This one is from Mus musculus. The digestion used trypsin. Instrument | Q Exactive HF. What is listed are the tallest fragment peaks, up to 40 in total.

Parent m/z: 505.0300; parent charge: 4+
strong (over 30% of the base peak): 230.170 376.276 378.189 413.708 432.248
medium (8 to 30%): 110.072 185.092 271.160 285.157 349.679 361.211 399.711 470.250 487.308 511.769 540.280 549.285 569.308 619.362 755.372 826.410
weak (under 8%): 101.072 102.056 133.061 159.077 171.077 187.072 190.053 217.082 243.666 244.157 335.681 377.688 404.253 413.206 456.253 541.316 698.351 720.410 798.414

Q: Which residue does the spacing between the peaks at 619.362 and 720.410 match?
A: The gap is 101.048, which matches threonine (T), residue mass 101.048.

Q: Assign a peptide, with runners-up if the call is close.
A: [TMT6plex]-MAHEGALTGVTTDQK[TMT6plex]
Reliability: 90%

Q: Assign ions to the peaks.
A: immonium Q (101.072), immonium E (102.056), immonium H (110.072), int. TG (159.077), int. EG (187.072), int. TD (217.082), cleaved tag (230.170), y2-NH3++ (244.157), b3++ (285.157), b4++ (349.679), b1+ (361.211), y1+ (376.276), b5++ (378.189), a2+ (404.253), b6++ (413.708), b2+ (432.248), b7++ (470.250), y2-NH3+ (487.308), b8-H2O++ (511.769), b9-H2O++ (540.280), a3+ (541.316), b9++ (549.285), b3+ (569.308), y3+ (619.362), b4+ (698.351), y4+ (720.410), b5+ (755.372), a6+ (798.414), b6+ (826.410)

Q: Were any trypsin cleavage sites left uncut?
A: Count: 0.